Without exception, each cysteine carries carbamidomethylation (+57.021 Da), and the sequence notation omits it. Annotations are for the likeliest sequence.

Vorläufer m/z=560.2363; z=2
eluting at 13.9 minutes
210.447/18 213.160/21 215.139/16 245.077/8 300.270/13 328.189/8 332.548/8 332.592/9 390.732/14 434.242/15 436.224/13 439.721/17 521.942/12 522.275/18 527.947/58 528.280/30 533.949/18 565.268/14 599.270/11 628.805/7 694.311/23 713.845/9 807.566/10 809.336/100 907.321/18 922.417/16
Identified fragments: 907.321 [y7+]; 213.160 [b2+ +VL]; 328.189 [b3+ +D]; 436.224 [y4-H3PO4+]; 565.268 [y5-H3PO4+]; 694.311 [y6-H3PO4+]; 809.336 [y7-H3PO4+]; 922.417 [y8-H3PO4+]; 245.077 [internal DE]
Putative IDs:
1. VLDEEGS(+79.97)ER(+6.02)	high
Mods: phosphorylation on S7 and a heavy SILAC label on R9
Formula: C35[13C]6H69N12O22P
Precursor mass error: -0.7 ppm
Share of listed intensity explained: 44%
Taxon: Homo sapiens
Order taken from the database: V1-L2, E4-R9

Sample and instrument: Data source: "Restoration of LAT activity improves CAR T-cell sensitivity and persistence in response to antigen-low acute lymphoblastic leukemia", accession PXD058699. Sample source (organism): Homo sapiens. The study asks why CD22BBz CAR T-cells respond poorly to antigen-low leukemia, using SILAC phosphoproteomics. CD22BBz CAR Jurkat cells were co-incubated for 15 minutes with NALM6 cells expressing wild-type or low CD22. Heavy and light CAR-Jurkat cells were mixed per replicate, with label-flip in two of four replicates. Sample details: strain: Jurkat (CD22BBz CAR clone) co-incubated with NALM6; material: cells; time: 15 min co-incubation; extract: phosphopeptides (TiO2 and Fe-NTA enrichment); fraction: high pH fraction 5. Digest: trypsin. Acquisition: HCD on Q Exactive HF-X.